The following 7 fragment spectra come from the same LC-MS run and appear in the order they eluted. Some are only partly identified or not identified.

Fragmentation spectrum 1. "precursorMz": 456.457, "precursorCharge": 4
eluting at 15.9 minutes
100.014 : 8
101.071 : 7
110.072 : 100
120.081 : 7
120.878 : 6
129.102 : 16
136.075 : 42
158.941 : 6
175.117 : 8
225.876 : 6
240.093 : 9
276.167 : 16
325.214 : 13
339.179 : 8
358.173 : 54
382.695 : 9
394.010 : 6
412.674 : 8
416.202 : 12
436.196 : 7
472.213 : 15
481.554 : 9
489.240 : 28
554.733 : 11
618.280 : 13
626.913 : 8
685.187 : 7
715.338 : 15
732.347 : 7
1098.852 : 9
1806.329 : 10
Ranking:
1. RPESC(cam)HGFHPEENAR - 90%
Assigned peaks:
100.014 : 8 (n/a)
101.071 : 7 (n/a)
110.072 : 100 (Imm-H)
120.081 : 7 (Imm-F)
120.878 : 6 (n/a)
129.102 : 16 (n/a)
136.075 : 42 (n/a)
158.941 : 6 (n/a)
175.117 : 8 (y1)
225.876 : 6 (n/a)
240.093 : 9 (n/a)
276.167 : 16 (n/a)
325.214 : 13 (n/a)
339.179 : 8 (n/a)
358.173 : 54 (y6^2)
382.695 : 9 (n/a)
394.010 : 6 (n/a)
412.674 : 8 (b7^2)
416.202 : 12 (n/a)
436.196 : 7 (n/a)
472.213 : 15 (y4-NH3)
481.554 : 9 (n/a)
489.240 : 28 (y4)
554.733 : 11 (b9^2)
618.280 : 13 (y5)
626.913 : 8 (n/a)
685.187 : 7 (n/a)
715.338 : 15 (y6)
732.347 : 7 (n/a)
1098.852 : 9 (n/a)
1806.329 : 10 (n/a)

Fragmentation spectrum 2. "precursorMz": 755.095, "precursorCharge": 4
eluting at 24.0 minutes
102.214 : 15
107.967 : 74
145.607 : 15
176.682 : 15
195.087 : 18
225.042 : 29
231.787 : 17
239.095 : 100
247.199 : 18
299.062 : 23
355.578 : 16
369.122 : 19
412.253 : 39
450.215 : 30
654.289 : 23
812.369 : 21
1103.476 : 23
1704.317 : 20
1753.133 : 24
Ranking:
1. GHIC(cam)KTDPQGKPHC(cam)VC(cam)QDPETC(cam)PPAK - 60%
Assigned peaks:
102.214 : 15 (n/a)
107.967 : 74 (n/a)
145.607 : 15 (n/a)
176.682 : 15 (n/a)
195.087 : 18 (b2)
225.042 : 29 (n/a)
231.787 : 17 (n/a)
239.095 : 100 (n/a)
247.199 : 18 (n/a)
299.062 : 23 (n/a)
355.578 : 16 (n/a)
369.122 : 19 (n/a)
412.253 : 39 (y4)
450.215 : 30 (y8^2)
654.289 : 23 (n/a)
812.369 : 21 (b7)
1103.476 : 23 (n/a)
1704.317 : 20 (n/a)
1753.133 : 24 (n/a)

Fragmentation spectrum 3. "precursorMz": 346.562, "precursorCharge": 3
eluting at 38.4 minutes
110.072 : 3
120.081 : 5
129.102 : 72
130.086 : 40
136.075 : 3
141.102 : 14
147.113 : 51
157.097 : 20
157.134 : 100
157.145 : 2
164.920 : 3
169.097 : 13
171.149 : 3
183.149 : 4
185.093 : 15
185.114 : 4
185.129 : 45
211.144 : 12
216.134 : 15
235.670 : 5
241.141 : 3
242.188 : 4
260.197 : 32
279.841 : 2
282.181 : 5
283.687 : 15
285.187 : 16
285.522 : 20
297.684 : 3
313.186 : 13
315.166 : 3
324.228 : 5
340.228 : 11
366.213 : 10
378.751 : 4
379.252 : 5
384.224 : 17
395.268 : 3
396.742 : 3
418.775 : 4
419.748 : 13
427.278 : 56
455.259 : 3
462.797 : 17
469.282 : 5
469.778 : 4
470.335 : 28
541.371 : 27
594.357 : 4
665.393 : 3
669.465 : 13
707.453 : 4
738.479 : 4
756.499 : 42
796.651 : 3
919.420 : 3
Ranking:
1. IAPSKAPILK - 99%
Assigned peaks:
110.072 : 3 (n/a)
120.081 : 5 (n/a)
129.102 : 72 (y1-H2O)
130.086 : 40 (y1-NH3)
136.075 : 3 (n/a)
141.102 : 14 (int AP-CO)
147.113 : 51 (y1)
157.097 : 20 (int PS-CO)
157.134 : 100 (a2)
157.145 : 2 (n/a)
164.920 : 3 (n/a)
169.097 : 13 (int AP)
171.149 : 3 (n/a)
183.149 : 4 (int PI-CO)
185.093 : 15 (int PS)
185.114 : 4 (n/a)
185.129 : 45 (b2)
211.144 : 12 (int PI)
216.134 : 15 (int SK)
235.670 : 5 (y4^2)
241.141 : 3 (n/a)
242.188 : 4 (y2-H2O)
260.197 : 32 (y2)
279.841 : 2 (n/a)
282.181 : 5 (b3)
283.687 : 15 (n/a)
285.187 : 16 (y8^3)
285.522 : 20 (n/a)
297.684 : 3 (n/a)
313.186 : 13 (int PSK)
315.166 : 3 (n/a)
324.228 : 5 (int PIL)
340.228 : 11 (n/a)
366.213 : 10 (n/a)
378.751 : 4 (y7^2)
379.252 : 5 (n/a)
384.224 : 17 (int APSK)
395.268 : 3 (int APIL)
396.742 : 3 (n/a)
418.775 : 4 (n/a)
419.748 : 13 (n/a)
427.278 : 56 (y8^2)
455.259 : 3 (n/a)
462.797 : 17 (y9^2)
469.282 : 5 (n/a)
469.778 : 4 (n/a)
470.335 : 28 (y4)
541.371 : 27 (y5)
594.357 : 4 (int PSKAPI)
665.393 : 3 (b7)
669.465 : 13 (y6)
707.453 : 4 (n/a)
738.479 : 4 (y7-H2O)
756.499 : 42 (y7)
796.651 : 3 (n/a)
919.420 : 3 (n/a)

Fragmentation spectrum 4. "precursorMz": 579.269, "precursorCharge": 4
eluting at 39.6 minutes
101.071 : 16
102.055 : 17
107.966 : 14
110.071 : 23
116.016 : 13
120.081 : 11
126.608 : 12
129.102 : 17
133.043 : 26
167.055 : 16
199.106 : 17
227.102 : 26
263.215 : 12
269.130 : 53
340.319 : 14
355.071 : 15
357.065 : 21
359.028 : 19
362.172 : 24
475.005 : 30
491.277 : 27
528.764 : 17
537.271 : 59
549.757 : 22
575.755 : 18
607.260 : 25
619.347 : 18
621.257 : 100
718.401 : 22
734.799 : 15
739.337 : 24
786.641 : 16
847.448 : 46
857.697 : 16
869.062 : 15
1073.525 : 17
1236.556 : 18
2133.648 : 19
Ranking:
1. HRQDWVDSGC(cam)PEEVQSKEK - 90%
Assigned peaks:
101.071 : 16 (Imm-Q)
102.055 : 17 (Imm-E)
107.966 : 14 (n/a)
110.071 : 23 (Imm-H)
116.016 : 13 (n/a)
120.081 : 11 (n/a)
126.608 : 12 (n/a)
129.102 : 17 (y1-H2O)
133.043 : 26 (Imm-C(cam))
167.055 : 16 (n/a)
199.106 : 17 (int PE-CO)
227.102 : 26 (int PE)
263.215 : 12 (n/a)
269.130 : 53 (b4^2)
340.319 : 14 (n/a)
355.071 : 15 (n/a)
357.065 : 21 (n/a)
359.028 : 19 (n/a)
362.172 : 24 (b5^2)
475.005 : 30 (n/a)
491.277 : 27 (y4)
528.764 : 17 (y9-NH3^2)
537.271 : 59 (y9^2)
549.757 : 22 (n/a)
575.755 : 18 (n/a)
607.260 : 25 (n/a)
619.347 : 18 (y5)
621.257 : 100 (b10^2)
718.401 : 22 (y6)
734.799 : 15 (n/a)
739.337 : 24 (n/a)
786.641 : 16 (n/a)
847.448 : 46 (y7)
857.697 : 16 (n/a)
869.062 : 15 (n/a)
1073.525 : 17 (n/a)
1236.556 : 18 (n/a)
2133.648 : 19 (n/a)

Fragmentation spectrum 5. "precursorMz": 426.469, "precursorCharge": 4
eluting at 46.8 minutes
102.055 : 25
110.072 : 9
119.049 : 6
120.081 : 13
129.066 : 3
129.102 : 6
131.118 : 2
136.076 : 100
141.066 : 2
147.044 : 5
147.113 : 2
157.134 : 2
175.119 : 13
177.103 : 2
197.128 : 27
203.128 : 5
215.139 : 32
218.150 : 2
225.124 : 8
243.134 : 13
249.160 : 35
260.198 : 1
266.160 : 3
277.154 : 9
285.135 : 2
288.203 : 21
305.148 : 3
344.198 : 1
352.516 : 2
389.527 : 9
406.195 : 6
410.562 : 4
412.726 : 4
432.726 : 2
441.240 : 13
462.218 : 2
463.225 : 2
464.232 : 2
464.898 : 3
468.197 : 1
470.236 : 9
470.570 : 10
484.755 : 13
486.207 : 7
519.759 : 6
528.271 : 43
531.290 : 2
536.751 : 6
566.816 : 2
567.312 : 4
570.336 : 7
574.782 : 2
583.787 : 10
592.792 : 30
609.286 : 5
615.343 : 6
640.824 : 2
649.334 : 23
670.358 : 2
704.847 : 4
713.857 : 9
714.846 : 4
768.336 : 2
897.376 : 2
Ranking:
1. YLELESSGHRNEIR - 99%
Assigned peaks:
102.055 : 25 (Imm-E)
110.072 : 9 (Imm-H)
119.049 : 6 (n/a)
120.081 : 13 (n/a)
129.066 : 3 (n/a)
129.102 : 6 (n/a)
131.118 : 2 (n/a)
136.076 : 100 (Imm-Y)
141.066 : 2 (n/a)
147.044 : 5 (n/a)
147.113 : 2 (n/a)
157.134 : 2 (n/a)
175.119 : 13 (y1)
177.103 : 2 (n/a)
197.128 : 27 (n/a)
203.128 : 5 (n/a)
215.139 : 32 (int LE-CO)
218.150 : 2 (n/a)
225.124 : 8 (int LE-H2O)
243.134 : 13 (int LE)
249.160 : 35 (a2)
260.198 : 1 (n/a)
266.160 : 3 (n/a)
277.154 : 9 (b2)
285.135 : 2 (n/a)
288.203 : 21 (y2)
305.148 : 3 (n/a)
344.198 : 1 (y5^2)
352.516 : 2 (y9^3)
389.527 : 9 (n/a)
406.195 : 6 (b3)
410.562 : 4 (n/a)
412.726 : 4 (y6^2)
432.726 : 2 (y7-NH3^2)
441.240 : 13 (y7^2)
462.218 : 2 (n/a)
463.225 : 2 (n/a)
464.232 : 2 (n/a)
464.898 : 3 (n/a)
468.197 : 1 (n/a)
470.236 : 9 (n/a)
470.570 : 10 (n/a)
484.755 : 13 (y8^2)
486.207 : 7 (n/a)
519.759 : 6 (y9-NH3^2)
528.271 : 43 (y9^2)
531.290 : 2 (y4)
536.751 : 6 (n/a)
566.816 : 2 (n/a)
567.312 : 4 (n/a)
570.336 : 7 (n/a)
574.782 : 2 (n/a)
583.787 : 10 (y10-H2O^2)
592.792 : 30 (y10^2)
609.286 : 5 (n/a)
615.343 : 6 (n/a)
640.824 : 2 (y11-NH3^2)
649.334 : 23 (y11^2)
670.358 : 2 (y5-NH3)
704.847 : 4 (y12-H2O^2)
713.857 : 9 (y12^2)
714.846 : 4 (n/a)
768.336 : 2 (n/a)
897.376 : 2 (n/a)

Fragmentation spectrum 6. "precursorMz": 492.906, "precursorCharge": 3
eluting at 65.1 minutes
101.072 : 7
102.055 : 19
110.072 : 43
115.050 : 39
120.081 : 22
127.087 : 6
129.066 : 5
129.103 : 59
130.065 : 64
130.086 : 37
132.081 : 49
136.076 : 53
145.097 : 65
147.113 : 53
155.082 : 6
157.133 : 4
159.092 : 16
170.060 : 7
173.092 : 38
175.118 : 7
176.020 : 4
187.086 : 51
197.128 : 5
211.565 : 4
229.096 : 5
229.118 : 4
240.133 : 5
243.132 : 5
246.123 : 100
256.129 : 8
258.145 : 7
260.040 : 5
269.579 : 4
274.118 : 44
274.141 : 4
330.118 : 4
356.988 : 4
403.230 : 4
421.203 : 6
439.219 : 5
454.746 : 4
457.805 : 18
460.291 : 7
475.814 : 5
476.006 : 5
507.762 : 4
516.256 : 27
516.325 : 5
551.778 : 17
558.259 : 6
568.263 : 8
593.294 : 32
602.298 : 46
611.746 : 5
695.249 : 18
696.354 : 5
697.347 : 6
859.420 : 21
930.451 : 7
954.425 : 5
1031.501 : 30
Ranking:
1. SWTATAYKEYEK - 99%
Assigned peaks:
101.072 : 7 (n/a)
102.055 : 19 (Imm-E)
110.072 : 43 (n/a)
115.050 : 39 (n/a)
120.081 : 22 (n/a)
127.087 : 6 (n/a)
129.066 : 5 (n/a)
129.103 : 59 (y1-H2O)
130.065 : 64 (n/a)
130.086 : 37 (y1-NH3)
132.081 : 49 (n/a)
136.076 : 53 (Imm-Y)
145.097 : 65 (int TA-CO)
147.113 : 53 (y1)
155.082 : 6 (int TA-H2O)
157.133 : 4 (n/a)
159.092 : 16 (Imm-W)
170.060 : 7 (n/a)
173.092 : 38 (int TA)
175.118 : 7 (n/a)
176.020 : 4 (n/a)
187.086 : 51 (n/a)
197.128 : 5 (n/a)
211.565 : 4 (n/a)
229.096 : 5 (n/a)
229.118 : 4 (n/a)
240.133 : 5 (n/a)
243.132 : 5 (n/a)
246.123 : 100 (a2)
256.129 : 8 (int TAT-H2O)
258.145 : 7 (y2-H2O)
260.040 : 5 (n/a)
269.579 : 4 (n/a)
274.118 : 44 (b2)
274.141 : 4 (int TAT)
330.118 : 4 (n/a)
356.988 : 4 (n/a)
403.230 : 4 (n/a)
421.203 : 6 (y3-H2O)
439.219 : 5 (y3)
454.746 : 4 (n/a)
457.805 : 18 (n/a)
460.291 : 7 (n/a)
475.814 : 5 (n/a)
476.006 : 5 (n/a)
507.762 : 4 (n/a)
516.256 : 27 (y8^2)
516.325 : 5 (n/a)
551.778 : 17 (y9^2)
558.259 : 6 (n/a)
568.263 : 8 (y4)
593.294 : 32 (y10-H2O^2)
602.298 : 46 (y10^2)
611.746 : 5 (n/a)
695.249 : 18 (n/a)
696.354 : 5 (y5)
697.347 : 6 (n/a)
859.420 : 21 (y6)
930.451 : 7 (y7)
954.425 : 5 (n/a)
1031.501 : 30 (y8)

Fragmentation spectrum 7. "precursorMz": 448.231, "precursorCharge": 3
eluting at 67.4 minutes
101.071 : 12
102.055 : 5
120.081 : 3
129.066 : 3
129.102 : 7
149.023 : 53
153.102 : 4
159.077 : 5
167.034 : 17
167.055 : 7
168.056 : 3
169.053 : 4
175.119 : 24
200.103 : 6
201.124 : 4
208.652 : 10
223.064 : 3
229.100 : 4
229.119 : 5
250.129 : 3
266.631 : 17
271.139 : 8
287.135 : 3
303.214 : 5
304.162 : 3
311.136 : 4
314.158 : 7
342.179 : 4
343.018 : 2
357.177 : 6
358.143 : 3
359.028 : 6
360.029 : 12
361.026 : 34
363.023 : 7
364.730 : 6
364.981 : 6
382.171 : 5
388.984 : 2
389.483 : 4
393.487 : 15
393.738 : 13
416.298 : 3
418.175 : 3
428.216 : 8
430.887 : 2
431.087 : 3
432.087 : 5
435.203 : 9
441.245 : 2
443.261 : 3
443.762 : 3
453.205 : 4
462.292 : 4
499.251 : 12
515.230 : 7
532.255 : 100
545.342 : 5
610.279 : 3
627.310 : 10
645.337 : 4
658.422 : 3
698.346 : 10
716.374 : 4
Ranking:
1. VEQAAQAIPMER - 99%
Assigned peaks:
101.071 : 12 (Imm-Q)
102.055 : 5 (Imm-E)
120.081 : 3 (n/a)
129.066 : 3 (n/a)
129.102 : 7 (n/a)
149.023 : 53 (n/a)
153.102 : 4 (n/a)
159.077 : 5 (n/a)
167.034 : 17 (n/a)
167.055 : 7 (n/a)
168.056 : 3 (n/a)
169.053 : 4 (n/a)
175.119 : 24 (y1)
200.103 : 6 (int QA)
201.124 : 4 (a2)
208.652 : 10 (n/a)
223.064 : 3 (n/a)
229.100 : 4 (int PM)
229.119 : 5 (b2)
250.129 : 3 (n/a)
266.631 : 17 (y4^2)
271.139 : 8 (int QAA)
287.135 : 3 (y2-NH3)
303.214 : 5 (n/a)
304.162 : 3 (y2)
311.136 : 4 (n/a)
314.158 : 7 (n/a)
342.179 : 4 (int AAQA)
343.018 : 2 (n/a)
357.177 : 6 (b3)
358.143 : 3 (int PME)
359.028 : 6 (n/a)
360.029 : 12 (n/a)
361.026 : 34 (n/a)
363.023 : 7 (n/a)
364.730 : 6 (n/a)
364.981 : 6 (n/a)
382.171 : 5 (n/a)
388.984 : 2 (n/a)
389.483 : 4 (n/a)
393.487 : 15 (n/a)
393.738 : 13 (n/a)
416.298 : 3 (n/a)
418.175 : 3 (y3-NH3)
428.216 : 8 (b4)
430.887 : 2 (n/a)
431.087 : 3 (n/a)
432.087 : 5 (n/a)
435.203 : 9 (y3)
441.245 : 2 (n/a)
443.261 : 3 (n/a)
443.762 : 3 (n/a)
453.205 : 4 (n/a)
462.292 : 4 (n/a)
499.251 : 12 (b5)
515.230 : 7 (y4-NH3)
532.255 : 100 (y4)
545.342 : 5 (n/a)
610.279 : 3 (b6-NH3)
627.310 : 10 (b6)
645.337 : 4 (y5)
658.422 : 3 (n/a)
698.346 : 10 (b7)
716.374 : 4 (y6)

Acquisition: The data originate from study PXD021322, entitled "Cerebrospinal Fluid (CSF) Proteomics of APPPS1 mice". The specimen is from Mus musculus. The study explores proteome changes in the cerebrospinal fluid of APPPS1 transgenic mice, a model of β-amyloidosis, across age and disease. The aim is to relate cerebrospinal fluid protein changes to disease-state microglia signatures. 5 µL CSF denatured in urea/thiourea, reduced with DTT, alkylated with IAA, digested with LysC and trypsin, desalted on C18 StageTips; label-free 270 min nanoLC on 50 cm PepMap C18, Q Exactive top-10 DDA, two technical replicates. The sample: material: cerebrospinal fluid; time: adult. Digestion was done with trypsin. Precursors were fragmented using HCD; instrument: Q Exactive.